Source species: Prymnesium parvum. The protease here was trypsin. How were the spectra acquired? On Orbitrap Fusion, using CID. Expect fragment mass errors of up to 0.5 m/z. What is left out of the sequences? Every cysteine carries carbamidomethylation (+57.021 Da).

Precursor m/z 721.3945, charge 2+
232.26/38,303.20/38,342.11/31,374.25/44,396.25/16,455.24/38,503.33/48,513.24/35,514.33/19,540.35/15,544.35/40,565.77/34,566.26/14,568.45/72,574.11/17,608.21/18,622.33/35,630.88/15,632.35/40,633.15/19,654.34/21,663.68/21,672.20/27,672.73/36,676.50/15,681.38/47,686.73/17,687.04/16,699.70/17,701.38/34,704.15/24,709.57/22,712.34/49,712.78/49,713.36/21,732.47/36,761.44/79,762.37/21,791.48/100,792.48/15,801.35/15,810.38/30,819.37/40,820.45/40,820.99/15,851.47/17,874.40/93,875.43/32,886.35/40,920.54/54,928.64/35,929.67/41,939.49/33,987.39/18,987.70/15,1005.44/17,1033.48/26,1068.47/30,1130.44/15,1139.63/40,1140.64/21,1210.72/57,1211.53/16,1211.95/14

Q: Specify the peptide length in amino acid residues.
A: The peptide has 13 residues.

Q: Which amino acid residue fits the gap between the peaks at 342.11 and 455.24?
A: The match is leucine or isoleucine (L/I): gap 113.13, residue mass 113.08.

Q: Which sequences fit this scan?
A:
1) LLDLLLEEEAAGR, confident

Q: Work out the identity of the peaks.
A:
| m/z | ion |
|---|---|
| 232.26 | y2 |
| 303.20 | y3 |
| 342.11 | b3 |
| 374.25 | y4 |
| 455.24 | b4 |
| 503.33 | y5 |
| 540.35 | a5 |
| 568.45 | b5 |
| 632.35 | y6 |
| 633.15 | y6 isotope |
| 681.38 | b6 |
| 712.34 | parent-H2O 2+ |
| 761.44 | y7 |
| 762.37 | y7 isotope |
| 874.40 | y8 |
| 875.43 | y8 isotope |
| 939.49 | b8 |
| 987.70 | y9 |
| 1068.47 | b9 |
| 1139.63 | b10 |
| 1140.64 | b10 isotope |
| 1210.72 | b11 |
| 1211.53 | b11 isotope |

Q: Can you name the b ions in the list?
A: b3, b4, b5, b6, b8, b9, b10 and b11.

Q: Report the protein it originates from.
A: Uncharacterized protein (AB1Y20_018837, A0AB34JSH0), residues 174 to 186.

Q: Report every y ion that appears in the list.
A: y2, y3, y4, y5, y6, y7, y8 and y9.

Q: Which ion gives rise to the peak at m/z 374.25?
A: Peak m/z 374.25 -> y4: the last 4 residues (AAGR), charge 1+.